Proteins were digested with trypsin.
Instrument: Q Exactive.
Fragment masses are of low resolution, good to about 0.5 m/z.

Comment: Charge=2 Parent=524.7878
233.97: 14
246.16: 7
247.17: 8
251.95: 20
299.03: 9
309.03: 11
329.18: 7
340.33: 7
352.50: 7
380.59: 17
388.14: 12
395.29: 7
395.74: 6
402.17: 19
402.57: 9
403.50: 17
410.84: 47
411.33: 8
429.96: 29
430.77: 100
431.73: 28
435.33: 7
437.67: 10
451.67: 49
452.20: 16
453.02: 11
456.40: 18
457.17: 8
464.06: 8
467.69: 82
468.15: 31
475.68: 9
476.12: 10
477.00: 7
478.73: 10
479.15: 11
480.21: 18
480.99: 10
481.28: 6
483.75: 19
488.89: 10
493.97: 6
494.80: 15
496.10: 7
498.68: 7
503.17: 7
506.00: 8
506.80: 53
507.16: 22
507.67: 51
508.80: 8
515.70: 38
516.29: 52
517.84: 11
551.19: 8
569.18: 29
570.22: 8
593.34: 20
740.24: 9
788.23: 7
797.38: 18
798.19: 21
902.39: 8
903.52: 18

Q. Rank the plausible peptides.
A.
* GGHGFLPHVK, probability 99%

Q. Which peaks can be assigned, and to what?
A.
b(3)-H2O 233.97
y(2) 246.16
b(3) 251.95
b(4) 309.03
b(9)²⁺ 451.67
y(8)²⁺ 467.69
y(4) 480.21
parent-H2O²⁺ 515.70
b(6)-H2O 551.19
b(6) 569.18
b(6) M+1 570.22
y(5) 593.34
y(6) 740.24
y(7) 797.38
b(9) 902.39

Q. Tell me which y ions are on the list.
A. y2, y4, y5, y6, y7 and y8.

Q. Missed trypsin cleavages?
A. None.

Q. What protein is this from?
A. PRIT domain-containing protein (A0AAU7BBB6), residues 3127 to 3136.